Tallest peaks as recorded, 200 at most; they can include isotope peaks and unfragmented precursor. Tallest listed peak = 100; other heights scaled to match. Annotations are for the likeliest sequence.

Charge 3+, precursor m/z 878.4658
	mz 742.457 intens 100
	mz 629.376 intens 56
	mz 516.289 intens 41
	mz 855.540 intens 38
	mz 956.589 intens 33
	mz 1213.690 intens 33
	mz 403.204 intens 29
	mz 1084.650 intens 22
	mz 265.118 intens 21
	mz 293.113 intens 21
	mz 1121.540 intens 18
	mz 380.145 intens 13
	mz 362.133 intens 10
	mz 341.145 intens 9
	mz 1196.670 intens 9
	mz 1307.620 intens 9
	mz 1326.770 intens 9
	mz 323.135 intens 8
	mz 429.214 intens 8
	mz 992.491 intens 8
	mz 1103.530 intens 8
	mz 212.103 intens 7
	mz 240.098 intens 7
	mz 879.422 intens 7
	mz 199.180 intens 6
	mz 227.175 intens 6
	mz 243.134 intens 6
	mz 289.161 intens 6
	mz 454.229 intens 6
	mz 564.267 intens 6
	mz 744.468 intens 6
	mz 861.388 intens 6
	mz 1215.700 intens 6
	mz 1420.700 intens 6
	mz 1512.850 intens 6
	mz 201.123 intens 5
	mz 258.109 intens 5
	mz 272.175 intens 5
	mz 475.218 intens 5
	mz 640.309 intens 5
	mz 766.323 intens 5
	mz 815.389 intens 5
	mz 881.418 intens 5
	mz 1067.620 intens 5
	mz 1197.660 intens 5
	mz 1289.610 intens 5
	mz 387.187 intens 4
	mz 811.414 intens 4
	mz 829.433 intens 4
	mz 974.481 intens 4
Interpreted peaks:
m/z 289.16: y2 +NR
m/z 403.20: y3 +N
m/z 516.29: y4 +L
m/z 629.38: y5 +I
m/z 742.46: y6 +I
m/z 855.54: y7 +I
m/z 956.59: y8 +T
m/z 1084.65: y9 +Q
m/z 1213.69: y10 +E
m/z 1326.77: y11 +I
m/z 1512.85: y12 +W
m/z 293.11: b2 +YE
m/z 380.15: b3 +S
m/z 564.27: b5 +LA
m/z 766.32: b7 +SD
m/z 992.49: b9 +LL
m/z 1121.54: b10 +E
m/z 1307.62: b11 +W
m/z 1420.70: b12 +I
m/z 1067.62: y9-17
m/z 1196.67: y10-17
m/z 362.13: b3-18
m/z 475.22: b4-18
m/z 861.39: b8-18
m/z 974.48: b9-18
m/z 1103.53: b10-18
m/z 1289.61: b11-18
m/z 265.12: a2
m/z 199.18: LL-28 internal
m/z 201.12: SL internal
m/z 227.18: LL internal
m/z 240.10: EQ-18 internal
m/z 243.13: LE internal
m/z 258.11: EQ internal
m/z 387.19: LASD internal
m/z 429.21: LEW internal
Sequence: YESLASDLLEWIEQTIIILNNR
Match confidence: secure
Elemental formula: C119H189N29O38 | Monoisotopic mass: 2632.3748 Da | Matched intensity: 88% | Bond coverage: 16 of 21 | Precursor neutral mass: 2632.376 Da

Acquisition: The origin of the sample is Mus musculus. Experimental condition: material: brain. The proteins underwent trypsin digestion. The instrument in this experiment was Q Exactive.